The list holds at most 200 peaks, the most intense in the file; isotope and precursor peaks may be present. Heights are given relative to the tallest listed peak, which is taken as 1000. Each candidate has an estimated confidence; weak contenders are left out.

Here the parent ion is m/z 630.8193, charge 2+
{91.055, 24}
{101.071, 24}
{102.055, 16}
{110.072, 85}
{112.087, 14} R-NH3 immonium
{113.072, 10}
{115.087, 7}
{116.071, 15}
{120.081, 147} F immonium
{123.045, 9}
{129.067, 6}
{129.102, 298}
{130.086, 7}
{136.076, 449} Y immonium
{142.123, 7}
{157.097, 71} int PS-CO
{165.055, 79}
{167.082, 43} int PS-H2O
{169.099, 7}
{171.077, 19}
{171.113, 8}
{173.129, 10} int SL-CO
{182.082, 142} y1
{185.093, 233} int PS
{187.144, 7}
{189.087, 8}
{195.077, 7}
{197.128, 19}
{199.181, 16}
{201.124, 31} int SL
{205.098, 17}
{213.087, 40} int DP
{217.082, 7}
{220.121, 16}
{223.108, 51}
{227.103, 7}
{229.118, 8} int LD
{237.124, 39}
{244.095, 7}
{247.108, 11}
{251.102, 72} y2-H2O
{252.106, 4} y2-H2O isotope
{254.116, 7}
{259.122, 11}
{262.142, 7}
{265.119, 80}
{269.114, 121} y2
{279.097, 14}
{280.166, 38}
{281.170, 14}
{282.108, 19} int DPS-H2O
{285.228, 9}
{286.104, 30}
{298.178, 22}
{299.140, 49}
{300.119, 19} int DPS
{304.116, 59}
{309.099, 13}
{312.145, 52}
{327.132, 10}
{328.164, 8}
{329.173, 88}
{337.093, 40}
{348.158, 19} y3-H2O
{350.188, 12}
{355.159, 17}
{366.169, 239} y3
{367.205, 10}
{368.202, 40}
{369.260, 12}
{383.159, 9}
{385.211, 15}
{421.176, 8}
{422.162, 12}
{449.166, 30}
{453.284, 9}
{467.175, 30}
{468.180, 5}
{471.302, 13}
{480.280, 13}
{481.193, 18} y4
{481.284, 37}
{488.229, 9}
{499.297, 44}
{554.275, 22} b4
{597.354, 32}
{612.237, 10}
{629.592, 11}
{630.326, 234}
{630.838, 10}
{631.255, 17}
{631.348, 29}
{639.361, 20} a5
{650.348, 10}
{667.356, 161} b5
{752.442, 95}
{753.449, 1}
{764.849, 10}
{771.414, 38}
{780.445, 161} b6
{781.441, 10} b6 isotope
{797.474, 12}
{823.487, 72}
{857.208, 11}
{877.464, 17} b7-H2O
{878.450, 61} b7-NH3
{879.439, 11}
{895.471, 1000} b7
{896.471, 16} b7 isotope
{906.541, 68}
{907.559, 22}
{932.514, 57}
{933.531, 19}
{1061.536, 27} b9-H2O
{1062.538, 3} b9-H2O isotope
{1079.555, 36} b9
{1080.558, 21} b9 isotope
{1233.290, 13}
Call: RFYSLLDPSY
Estimated confidence: 0.99
Modified residues: none; Intensity explained: 57%; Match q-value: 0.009; Protein: Dolichyl-diphosphooligosaccharide--protein glycosyltransferase subunit STT3A (STT3A, P46977); Location: 329-338; Organism: Homo sapiens

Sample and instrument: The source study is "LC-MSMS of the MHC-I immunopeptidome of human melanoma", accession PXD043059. The sample comes from Homo sapiens. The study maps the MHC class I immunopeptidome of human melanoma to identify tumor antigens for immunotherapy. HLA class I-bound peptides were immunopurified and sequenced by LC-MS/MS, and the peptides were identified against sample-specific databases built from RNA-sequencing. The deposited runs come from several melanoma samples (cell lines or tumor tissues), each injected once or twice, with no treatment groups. Sample details: extract: MHC class I immunoprecipitated peptides. The peptides went into the measurement without being digested by a protease. The mass spectrometer used for acquisition was orbitrap.